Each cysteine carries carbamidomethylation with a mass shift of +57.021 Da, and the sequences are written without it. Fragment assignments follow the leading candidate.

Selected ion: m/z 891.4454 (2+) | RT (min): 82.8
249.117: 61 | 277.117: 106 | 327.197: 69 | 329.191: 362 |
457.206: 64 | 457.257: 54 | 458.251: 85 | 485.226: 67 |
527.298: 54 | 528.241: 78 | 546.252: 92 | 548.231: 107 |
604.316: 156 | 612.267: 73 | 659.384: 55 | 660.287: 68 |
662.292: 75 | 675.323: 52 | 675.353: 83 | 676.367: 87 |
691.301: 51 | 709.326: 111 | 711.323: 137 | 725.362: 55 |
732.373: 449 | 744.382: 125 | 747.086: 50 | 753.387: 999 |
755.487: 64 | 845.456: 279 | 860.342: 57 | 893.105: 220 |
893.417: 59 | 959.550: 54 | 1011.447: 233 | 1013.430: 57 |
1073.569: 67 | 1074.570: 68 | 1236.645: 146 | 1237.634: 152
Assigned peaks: {"329.19": "y3", "604.32": "y5", "675.35": "y6", "732.37": "y7", "845.46": "y8", "1073.57": "y10", "1236.65": "y11", "753.39": "y14(2+)", "277.12": "b2", "546.25": "b5", "744.38": "y14-H2O(2+)", "457.21": "b4-H2O", "528.24": "b5-H2O", "691.30": "b6-H2O", "548.23": "int(PTAYD)", "1074.57": "y10+i"}
Candidate: EFPTAYDLLGAFQPGR [near certain, 99%]
PTMs: none | Chemical formula: C83H120N20O24 | Precursor mass error: -1.2 ppm | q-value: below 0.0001 | Protein: Protein THEMIS2 (THEMIS2, Q5TEJ8) | Residues: 330-345 | Protein's organism: Homo sapiens | Observed mass: 1780.876 Da

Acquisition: The sample comes from Homo sapiens. Recorded for this sample: material: esophagogastric junction tissue. Proteolysis: trypsin. The spectra were recorded on autoflex.